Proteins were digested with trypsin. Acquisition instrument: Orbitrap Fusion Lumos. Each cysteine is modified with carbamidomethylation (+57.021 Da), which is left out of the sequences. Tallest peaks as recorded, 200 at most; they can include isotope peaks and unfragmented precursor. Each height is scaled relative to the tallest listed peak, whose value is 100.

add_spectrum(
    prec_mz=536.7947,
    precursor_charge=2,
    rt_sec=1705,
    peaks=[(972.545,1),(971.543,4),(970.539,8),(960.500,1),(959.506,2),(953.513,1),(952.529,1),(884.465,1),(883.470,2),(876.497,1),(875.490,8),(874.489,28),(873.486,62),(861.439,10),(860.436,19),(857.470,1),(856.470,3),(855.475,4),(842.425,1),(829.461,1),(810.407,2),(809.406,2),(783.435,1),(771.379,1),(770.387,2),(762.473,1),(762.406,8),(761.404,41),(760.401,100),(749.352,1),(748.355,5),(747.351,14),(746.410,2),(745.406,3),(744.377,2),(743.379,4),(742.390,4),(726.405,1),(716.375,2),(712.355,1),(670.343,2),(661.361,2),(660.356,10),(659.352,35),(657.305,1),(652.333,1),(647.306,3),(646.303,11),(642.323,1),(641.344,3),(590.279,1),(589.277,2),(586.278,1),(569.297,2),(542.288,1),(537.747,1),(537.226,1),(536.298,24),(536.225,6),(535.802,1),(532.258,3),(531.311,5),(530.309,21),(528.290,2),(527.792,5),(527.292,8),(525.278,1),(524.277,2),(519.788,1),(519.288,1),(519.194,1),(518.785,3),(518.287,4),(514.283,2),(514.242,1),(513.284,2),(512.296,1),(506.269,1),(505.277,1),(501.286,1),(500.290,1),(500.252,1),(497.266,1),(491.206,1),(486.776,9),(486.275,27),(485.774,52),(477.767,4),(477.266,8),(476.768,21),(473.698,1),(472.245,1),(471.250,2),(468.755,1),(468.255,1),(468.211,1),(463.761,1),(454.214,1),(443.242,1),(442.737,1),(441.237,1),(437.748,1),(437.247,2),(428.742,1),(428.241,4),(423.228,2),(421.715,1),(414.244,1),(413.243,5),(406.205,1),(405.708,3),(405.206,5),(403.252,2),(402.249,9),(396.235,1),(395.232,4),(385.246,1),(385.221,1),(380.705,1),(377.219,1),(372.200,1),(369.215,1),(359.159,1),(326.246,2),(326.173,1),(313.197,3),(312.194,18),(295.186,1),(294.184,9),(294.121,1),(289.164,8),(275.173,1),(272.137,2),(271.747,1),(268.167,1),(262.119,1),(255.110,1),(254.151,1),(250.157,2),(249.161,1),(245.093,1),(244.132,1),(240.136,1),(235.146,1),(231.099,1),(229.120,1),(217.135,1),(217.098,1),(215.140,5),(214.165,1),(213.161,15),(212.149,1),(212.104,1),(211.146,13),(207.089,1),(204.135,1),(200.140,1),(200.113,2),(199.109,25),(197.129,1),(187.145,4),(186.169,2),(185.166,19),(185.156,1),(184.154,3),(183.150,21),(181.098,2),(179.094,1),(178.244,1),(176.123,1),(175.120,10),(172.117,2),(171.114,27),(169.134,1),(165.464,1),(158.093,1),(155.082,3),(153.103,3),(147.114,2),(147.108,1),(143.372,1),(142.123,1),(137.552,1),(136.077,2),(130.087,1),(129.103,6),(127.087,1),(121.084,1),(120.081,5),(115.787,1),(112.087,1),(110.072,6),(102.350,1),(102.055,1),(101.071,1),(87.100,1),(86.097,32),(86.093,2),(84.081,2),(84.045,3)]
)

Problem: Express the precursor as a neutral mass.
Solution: The neutral mass is 1071.575 Da, from (m/z − 1.00728) × 2.

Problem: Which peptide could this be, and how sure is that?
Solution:
#1 IVLTGGPCAGK, very strong

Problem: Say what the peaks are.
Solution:
mz,ion
84.08,K-NH3 immonium
86.10,L/I immonium
87.10,L/I immonium 13C
129.10,y1-H2O
130.09,y1-NH3
147.11,y1
185.17,a2
186.17,a2 13C
204.14,y2
213.16,b2
214.17,b2 13C
275.17,y3
326.25,b3
421.72,y9-H2O(2+)
471.25,y10-H2O(2+)
532.26,y5
589.28,y6
590.28,y6 13C
646.30,y7
647.31,y7 13C
747.35,y8
748.36,y8 13C
749.35,y8 13C2
842.43,y9-H2O
860.44,y9
861.44,y9 13C
959.51,y10
Probably co-isolated: TPLTEQLNR, charge 2, m/z 536.29; its peaks: y1 175.12, b2 199.11, y2 289.16, b3 312.19, y3 402.25, b4 413.24, y4 530.31, b5 542.29, y5 659.35, b6 670.34, y6 760.40, b7 783.44, y7 873.49, y8 970.54